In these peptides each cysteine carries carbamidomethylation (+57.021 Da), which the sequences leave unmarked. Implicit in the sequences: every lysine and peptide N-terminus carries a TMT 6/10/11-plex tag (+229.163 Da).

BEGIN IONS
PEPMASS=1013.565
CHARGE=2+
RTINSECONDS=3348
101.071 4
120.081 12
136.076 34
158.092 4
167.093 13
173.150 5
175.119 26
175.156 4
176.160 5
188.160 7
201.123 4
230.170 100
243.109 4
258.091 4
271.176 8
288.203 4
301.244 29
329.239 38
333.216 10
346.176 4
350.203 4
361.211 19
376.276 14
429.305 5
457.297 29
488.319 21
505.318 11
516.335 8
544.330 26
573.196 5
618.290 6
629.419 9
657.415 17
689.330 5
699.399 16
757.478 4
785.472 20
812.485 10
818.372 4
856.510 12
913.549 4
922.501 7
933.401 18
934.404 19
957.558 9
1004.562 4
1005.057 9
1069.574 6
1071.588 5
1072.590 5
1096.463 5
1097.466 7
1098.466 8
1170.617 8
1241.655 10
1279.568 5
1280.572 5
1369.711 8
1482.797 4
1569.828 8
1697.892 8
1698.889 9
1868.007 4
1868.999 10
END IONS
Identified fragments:
tag ion 230.170
b1 329.239
a1 301.244
b2 457.297
y1 175.119
b3 544.330
y4 488.319
b5 785.472
b4 657.415
b6 856.510
F immonium 120.081
y11 1241.655
y15 13C 1698.889
b7 957.558
a4 629.419
parent-NH3++ 1005.057
y15 1697.892
a3 516.335
y12 1369.711
y10 1170.617
y14 1569.828
y2-NH3 271.176
y8 922.501
y9 1069.574
a2 429.305
Q immonium 101.071
y1-NH3 158.092
a5 757.478
parent-H2O++ 1004.562
y13 1482.797
int SL 201.123
y2 288.203
Plausible peptides:
  VQSLQATFGTFESILR | 0.99
Chemical formula: C89[13C]4H149N22[15N]O27 | Intensity explained: 63% | Bonds covered: 11 of 15 | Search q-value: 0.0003 | Protein match: Cytoskeleton-associated protein 4 (CKAP4, Q07065) | Protein positions: 162-177 | Taxon: Homo sapiens | Neutral mass: 2025.115 Da

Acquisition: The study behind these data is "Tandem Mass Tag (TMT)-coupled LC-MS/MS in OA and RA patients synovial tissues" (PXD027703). The sample is from Homo sapiens. Conditions of this sample: run type: fraction series; material: synovial tissue; mixed groups: rheumatoid arthritis pools and osteoarthritis pools; extract: high pH reversed-phase peptide fraction. Digestion was done with trypsin. Acquisition details: instrument Q Exactive, fragmentation HCD.